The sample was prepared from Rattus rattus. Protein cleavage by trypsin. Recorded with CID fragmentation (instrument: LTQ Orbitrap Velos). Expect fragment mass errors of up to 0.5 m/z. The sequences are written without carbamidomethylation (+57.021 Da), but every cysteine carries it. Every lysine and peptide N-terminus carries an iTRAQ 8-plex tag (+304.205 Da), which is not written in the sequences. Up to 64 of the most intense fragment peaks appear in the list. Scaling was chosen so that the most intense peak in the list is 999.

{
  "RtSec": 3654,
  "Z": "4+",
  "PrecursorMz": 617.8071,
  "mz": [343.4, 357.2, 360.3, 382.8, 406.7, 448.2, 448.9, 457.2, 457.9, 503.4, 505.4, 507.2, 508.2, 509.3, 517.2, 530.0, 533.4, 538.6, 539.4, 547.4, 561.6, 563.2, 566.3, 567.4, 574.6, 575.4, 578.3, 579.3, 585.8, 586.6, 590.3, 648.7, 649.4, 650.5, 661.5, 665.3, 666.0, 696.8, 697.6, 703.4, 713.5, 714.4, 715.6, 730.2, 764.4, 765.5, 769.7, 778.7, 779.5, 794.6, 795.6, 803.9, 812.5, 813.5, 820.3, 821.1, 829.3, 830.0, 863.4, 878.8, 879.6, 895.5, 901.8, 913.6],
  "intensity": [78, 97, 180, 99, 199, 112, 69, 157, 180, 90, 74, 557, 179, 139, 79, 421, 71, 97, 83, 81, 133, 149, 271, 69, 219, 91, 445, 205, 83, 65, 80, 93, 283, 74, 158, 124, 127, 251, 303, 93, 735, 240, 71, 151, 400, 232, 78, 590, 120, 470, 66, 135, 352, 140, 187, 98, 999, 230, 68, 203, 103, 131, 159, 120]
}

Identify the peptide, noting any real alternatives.
1. GFGFVTYATVEEVDAAM[+15.9949]NAR (confidence 0.99)

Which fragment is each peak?
y3 at 360.3, y4 at 507.2, y5 at 578.3, y6 at 649.4, y7 at 764.4, y8 at 863.4, y10 2+ at 561.6, y12 2+ at 661.5, y13 2+ at 696.8, y14 2+ at 778.7, y15 2+ at 829.3, b3 at 566.3, b4 at 713.5, b5 at 812.5, b6 at 913.6, b6-H2O at 895.5, b12-H2O 2+ at 794.6, y4 isotope at 508.2, b3 isotope at 567.4, y5 isotope at 579.3, y6 isotope at 650.5, b4 isotope at 714.4, y7 isotope at 765.5, b5 isotope at 813.5

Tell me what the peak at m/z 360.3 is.
Peak at m/z 360.3, assigned y3: the last 3 residues (NAR), charge 1+.